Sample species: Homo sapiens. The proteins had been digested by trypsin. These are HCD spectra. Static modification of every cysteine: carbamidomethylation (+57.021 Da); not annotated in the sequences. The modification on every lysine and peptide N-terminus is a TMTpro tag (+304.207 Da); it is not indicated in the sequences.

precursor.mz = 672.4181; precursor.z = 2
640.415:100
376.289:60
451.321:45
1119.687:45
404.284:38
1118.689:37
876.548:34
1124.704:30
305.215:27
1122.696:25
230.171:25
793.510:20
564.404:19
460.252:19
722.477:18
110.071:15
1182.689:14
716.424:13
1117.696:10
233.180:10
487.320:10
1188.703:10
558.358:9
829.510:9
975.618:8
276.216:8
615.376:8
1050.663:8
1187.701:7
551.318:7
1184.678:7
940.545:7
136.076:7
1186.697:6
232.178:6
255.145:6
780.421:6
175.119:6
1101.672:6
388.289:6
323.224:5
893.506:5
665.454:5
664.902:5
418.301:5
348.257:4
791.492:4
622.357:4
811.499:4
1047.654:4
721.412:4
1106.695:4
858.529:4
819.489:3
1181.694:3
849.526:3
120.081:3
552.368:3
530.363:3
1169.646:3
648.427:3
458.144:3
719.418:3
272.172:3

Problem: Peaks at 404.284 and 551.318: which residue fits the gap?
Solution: The residue mass of methionine (M) with oxidation is 147.035, which matches the gap of 147.034.

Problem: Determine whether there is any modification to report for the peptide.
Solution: Yes - oxidation on M2.

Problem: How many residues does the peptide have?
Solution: Its length is 7 residues.

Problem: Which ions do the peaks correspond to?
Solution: [(451.32, "y1 +K"), (564.40, "y2 +L"), (665.45, "y3 +T"), (722.48, "y4 +G"), (793.51, "y5 +A"), (940.55, "y6 +M[+15.9949]"), (404.28, "b1 +V"), (551.32, "b2 +M[+15.9949]"), (622.36, "b3 +A"), (780.42, "b5 +GT"), (893.51, "b6 +L"), (648.43, "y3-NH3"), (876.55, "y6-CH4SO"), (487.32, "b2-CH4SO"), (558.36, "b3-CH4SO"), (615.38, "b4-CH4SO"), (716.42, "b5-CH4SO"), (829.51, "b6-CH4SO"), (376.29, "a1"), (640.42, "p-CH4SO++"), (305.22, "intact tag")]

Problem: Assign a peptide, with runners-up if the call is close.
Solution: VM[+15.9949]AGTLK - 99%

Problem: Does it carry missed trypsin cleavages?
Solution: Missed cleavages: none.

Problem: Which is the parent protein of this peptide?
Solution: Pescadillo homolog (PES1, O00541), residues 511 to 517.

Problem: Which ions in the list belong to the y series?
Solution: y1, y2, y3, y4, y5 and y6.

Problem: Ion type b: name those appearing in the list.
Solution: b1, b2, b3, b5 and b6.